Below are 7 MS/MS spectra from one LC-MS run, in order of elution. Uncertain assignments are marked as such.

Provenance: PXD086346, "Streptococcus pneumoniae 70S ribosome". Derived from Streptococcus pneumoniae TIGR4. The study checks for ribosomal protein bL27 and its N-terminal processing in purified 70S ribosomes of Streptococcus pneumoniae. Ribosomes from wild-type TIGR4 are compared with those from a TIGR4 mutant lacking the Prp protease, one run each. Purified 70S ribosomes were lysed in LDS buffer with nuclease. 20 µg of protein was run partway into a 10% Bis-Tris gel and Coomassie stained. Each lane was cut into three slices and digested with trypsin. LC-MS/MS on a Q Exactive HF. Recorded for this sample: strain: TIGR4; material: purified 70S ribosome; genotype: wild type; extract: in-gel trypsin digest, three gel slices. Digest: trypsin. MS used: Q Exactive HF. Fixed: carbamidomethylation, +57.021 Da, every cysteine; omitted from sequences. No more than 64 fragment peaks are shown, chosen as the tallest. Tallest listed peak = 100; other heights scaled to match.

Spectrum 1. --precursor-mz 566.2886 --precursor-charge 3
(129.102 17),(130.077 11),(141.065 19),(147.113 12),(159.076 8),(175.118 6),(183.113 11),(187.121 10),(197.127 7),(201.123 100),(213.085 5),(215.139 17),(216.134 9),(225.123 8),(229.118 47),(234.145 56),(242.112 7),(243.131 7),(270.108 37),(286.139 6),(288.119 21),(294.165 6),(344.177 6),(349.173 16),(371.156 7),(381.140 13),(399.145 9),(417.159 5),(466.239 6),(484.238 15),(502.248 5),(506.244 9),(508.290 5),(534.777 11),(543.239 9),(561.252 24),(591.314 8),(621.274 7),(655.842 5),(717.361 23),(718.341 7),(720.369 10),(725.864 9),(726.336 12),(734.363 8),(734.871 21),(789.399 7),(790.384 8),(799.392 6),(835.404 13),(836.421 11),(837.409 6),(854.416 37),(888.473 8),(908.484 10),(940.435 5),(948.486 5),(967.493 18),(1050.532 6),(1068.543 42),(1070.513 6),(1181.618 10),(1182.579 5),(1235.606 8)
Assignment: VEGTEITLHRPN[Deamidated]DSK (98%)
Chemical formula: C71H117N21O27
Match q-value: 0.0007
Neutral mass: 1695.844 Da
Fragment annotation: 201.123 a2+, 234.145 y2+, 229.118 b2+, 1068.543 y9+, 270.108 int. EGT-H2O, 854.416 y7+, 561.252 y5+, 717.361 y6+, 288.119 int. EGT, 734.871 y13++, 141.065 int. GT-H2O, 967.493 y8+, 129.102 y1-H2O+, 215.139 int. IT, 349.173 y3+, 147.113 y1+, 534.777 y9++, 1181.618 y10+, 543.239 y5-H2O+, 216.134 y2-H2O+, 506.244 int. HRPN[Deamidated], 725.864 y13-H2O++, 790.384 y14-H2O++, 159.076 int. GT, 591.314 y10++, 197.127 int. IT-H2O, 799.392 y14++, 1050.532 y9-H2O+, 286.139 b3+, 655.842 y11++, 213.085 int. PN[Deamidated], 417.159 int. EGTE

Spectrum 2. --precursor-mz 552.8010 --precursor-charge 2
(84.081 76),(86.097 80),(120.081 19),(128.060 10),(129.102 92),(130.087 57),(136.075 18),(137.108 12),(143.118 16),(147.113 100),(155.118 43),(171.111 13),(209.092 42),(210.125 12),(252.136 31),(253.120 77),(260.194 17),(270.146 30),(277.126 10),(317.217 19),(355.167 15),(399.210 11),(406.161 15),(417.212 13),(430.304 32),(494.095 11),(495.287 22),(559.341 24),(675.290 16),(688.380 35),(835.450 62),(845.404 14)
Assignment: [Delta:H(2)C(2)]-DKFEELGLK (90%)
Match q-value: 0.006
Neutral mass: 1103.587 Da
Fragment annotation: 147.113 y1+, 129.102 y1-H2O+, 86.097 imm(L/I), 253.120 b2-NH3+, 84.081 imm(K-NH3), 835.450 y7+, 130.087 y1-NH3+, 688.380 y6+, 430.304 y4+, 252.136 b2-H2O+, 270.146 b2+, 559.341 y5+, 317.217 y3+, 120.081 imm(F), 260.194 y2+, 675.290 b5+, 143.118 int. LG-CO, 406.161 int. FEE, 845.404 b7+, 417.212 b3+, 171.111 int. LG, 399.210 b3-H2O+

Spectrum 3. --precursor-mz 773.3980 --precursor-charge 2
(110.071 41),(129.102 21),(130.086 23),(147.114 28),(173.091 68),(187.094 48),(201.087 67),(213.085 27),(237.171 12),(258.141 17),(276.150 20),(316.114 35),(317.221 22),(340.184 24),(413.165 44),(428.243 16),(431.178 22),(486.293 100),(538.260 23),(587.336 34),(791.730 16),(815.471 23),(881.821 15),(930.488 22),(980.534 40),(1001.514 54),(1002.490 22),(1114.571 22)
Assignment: AEETIADLDTPIEK at M+1 (90%)
Chemical formula: C66H109N15O27
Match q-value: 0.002
Neutral mass: 1544.781 Da (M+1 peak)
Fragment annotation: 486.293 y4+, 173.091 a2+, 201.087 b2+, 1001.514 y9+, 413.165 b4-H2O+, 587.336 y5+, 147.114 y1+, 340.184 int. PIE, 130.086 y1-NH3+, 431.178 b4+, 930.488 y8+, 129.102 y1-H2O+, 276.150 y2+, 258.141 y2-H2O+

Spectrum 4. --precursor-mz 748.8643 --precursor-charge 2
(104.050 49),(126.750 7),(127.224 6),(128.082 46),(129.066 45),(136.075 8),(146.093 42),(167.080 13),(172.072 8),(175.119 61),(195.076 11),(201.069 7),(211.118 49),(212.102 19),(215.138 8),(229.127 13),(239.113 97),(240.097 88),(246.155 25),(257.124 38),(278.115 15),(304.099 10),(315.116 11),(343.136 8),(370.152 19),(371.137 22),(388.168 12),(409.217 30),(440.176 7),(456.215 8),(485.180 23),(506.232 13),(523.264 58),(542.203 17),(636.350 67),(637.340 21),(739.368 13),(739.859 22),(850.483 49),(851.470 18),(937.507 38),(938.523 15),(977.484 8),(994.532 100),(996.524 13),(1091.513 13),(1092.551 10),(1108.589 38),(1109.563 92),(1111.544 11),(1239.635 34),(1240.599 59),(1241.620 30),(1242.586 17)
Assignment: QQMN[Deamidated]GSTLLNYAR (90%)
Chemical formula: C62H101N19O22S
Neutral mass: 1495.714 Da
Fragment annotation: 994.532 y9+, 239.113 b2-H2O+, 1109.563 y10+, 240.097 b2-NH3+, 636.350 y5+, 175.119 y1+, 1240.599 y11+, 523.264 y4+, 850.483 y7+, 104.050 imm(M), 937.507 y8+, 257.124 b2+, 409.217 y3+, 246.155 y2+, 485.180 b4-H2O+, 371.137 b3-NH3+, 739.859 precursor-H2O++, 370.152 b3-H2O+, 542.203 b5-H2O+, 278.115 int. NY, 506.232 y4-NH3+, 229.127 a2+, 388.168 b3+, 1092.551 y10-NH3+, 304.099 int. MN[Deamidated]G, 136.075 imm(Y), 215.138 int. TL

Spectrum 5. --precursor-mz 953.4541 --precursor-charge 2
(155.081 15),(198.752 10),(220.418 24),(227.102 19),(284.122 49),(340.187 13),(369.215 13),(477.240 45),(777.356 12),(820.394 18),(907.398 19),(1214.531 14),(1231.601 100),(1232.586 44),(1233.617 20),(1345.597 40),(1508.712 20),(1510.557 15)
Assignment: GPELYNPLNSVEDSTNR at M+1 (90%)
Chemical formula: C80H125N23O31
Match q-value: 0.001
Neutral mass: 1904.894 Da (M+1 peak)
Fragment annotation: 1231.601 y11+, 284.122 b3+, 477.240 y4+, 1508.712 y13+, 907.398 y8+, 227.102 int. PE, 820.394 y7+, 155.081 b2+, 340.187 int. PEL

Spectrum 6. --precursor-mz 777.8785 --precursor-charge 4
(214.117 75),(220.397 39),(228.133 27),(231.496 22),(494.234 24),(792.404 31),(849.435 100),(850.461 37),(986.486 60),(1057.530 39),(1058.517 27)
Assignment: VNISDSDM[Oxidation]SILHQGFYQVAHGTSGLTTGR at M+1 (60%)
Neutral mass: 3107.485 Da (M+1 peak)
Fragment annotation: 849.435 y9+, 214.117 b2+, 986.486 y10+, 1057.530 y11+, 228.133 int. NI

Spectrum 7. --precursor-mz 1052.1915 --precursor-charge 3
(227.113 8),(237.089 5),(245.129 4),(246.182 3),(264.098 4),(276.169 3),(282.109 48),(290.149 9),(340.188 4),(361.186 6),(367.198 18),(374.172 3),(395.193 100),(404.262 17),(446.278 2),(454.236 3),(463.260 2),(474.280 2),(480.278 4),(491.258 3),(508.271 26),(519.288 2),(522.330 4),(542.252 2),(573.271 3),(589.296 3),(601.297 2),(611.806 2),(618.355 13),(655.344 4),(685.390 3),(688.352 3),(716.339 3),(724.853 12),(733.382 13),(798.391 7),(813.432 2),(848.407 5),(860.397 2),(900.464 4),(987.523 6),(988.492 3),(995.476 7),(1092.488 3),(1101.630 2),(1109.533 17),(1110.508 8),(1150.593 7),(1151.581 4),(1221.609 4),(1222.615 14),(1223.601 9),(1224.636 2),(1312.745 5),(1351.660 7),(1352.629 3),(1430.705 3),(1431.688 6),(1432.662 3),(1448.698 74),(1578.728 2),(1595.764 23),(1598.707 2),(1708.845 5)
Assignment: AAFALDVDGVSDVITATGTQAYSSQYYIVK at M+1 (85%)
Chemical formula: C142H217N33O48
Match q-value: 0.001
Neutral mass: 3153.553 Da (M+1 peak)
Fragment annotation: 1222.615 y10+ isotope, 290.149 b3+, 1150.593 y9+, 361.186 b4+, 987.523 y8+, 1221.609 y10+, 522.330 y4+, 246.182 y2+, 589.296 b6+, 685.390 y5+, 988.492 y18-NH3++, 446.278 a5+, 474.280 b5+